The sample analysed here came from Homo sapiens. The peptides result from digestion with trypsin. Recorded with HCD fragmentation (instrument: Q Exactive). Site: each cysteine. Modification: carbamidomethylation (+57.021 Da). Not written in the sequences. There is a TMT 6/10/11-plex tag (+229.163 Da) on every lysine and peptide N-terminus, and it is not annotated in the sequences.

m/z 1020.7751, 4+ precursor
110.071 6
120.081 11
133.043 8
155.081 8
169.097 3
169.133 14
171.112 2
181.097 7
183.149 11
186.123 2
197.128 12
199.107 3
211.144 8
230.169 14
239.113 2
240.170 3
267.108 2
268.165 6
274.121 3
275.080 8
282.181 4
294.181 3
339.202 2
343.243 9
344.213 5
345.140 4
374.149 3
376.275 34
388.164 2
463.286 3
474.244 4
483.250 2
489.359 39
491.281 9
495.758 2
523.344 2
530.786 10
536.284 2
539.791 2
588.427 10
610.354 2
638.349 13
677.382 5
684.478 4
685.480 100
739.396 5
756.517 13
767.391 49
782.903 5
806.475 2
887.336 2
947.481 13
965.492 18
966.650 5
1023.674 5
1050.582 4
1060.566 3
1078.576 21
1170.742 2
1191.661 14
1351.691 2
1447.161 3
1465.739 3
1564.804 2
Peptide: NFFEPTLLCNVTQDMLCTHEETFGPLAPVIK, probability 99%
Error: +2.5 ppm | Explained intensity: 91% | Bonds covered: 18 of 30 | Protein match: Succinate-semialdehyde dehydrogenase, mitochondrial (ALDH5A1, P51649) | Residues: 418-448 | Residues the ladder does not order: P5-T6, T12-T22, P25-L26
Peak labels:
685.480  y4
767.391  b4
489.359  y2
376.275  y1
1078.576  b7
965.492  b6
230.169  intact tag
1191.661  b8
169.133  internal PV-28
638.349  b3
756.517  y5
947.481  b6-18
197.128  internal PV
183.149  internal PL-28
120.081  imm. F
588.427  y3
491.281  b2
343.243  y4^2
133.043  imm. C(cam)
275.080  internal CN
211.144  internal PL
155.081  internal GP
181.097  internal PT-18
110.071  imm. H
268.165  internal GPL
966.650  y7
344.213  b1
1023.674  y8
739.396  a4
282.181  internal PLA
1050.582  a7
345.140  internal TQD
1060.566  b7-18
374.149  internal CNV
1465.739  b10
274.121  internal LC
199.107  internal PT
169.097  internal AP
1447.161  b22-17^2
463.286  a2
1351.691  b9
1564.804  b11
339.202  internal GPLA
239.113  internal TH
267.108  internal HE
171.112  internal PT-28
388.164  internal LCN
610.354  a3
1170.742  y9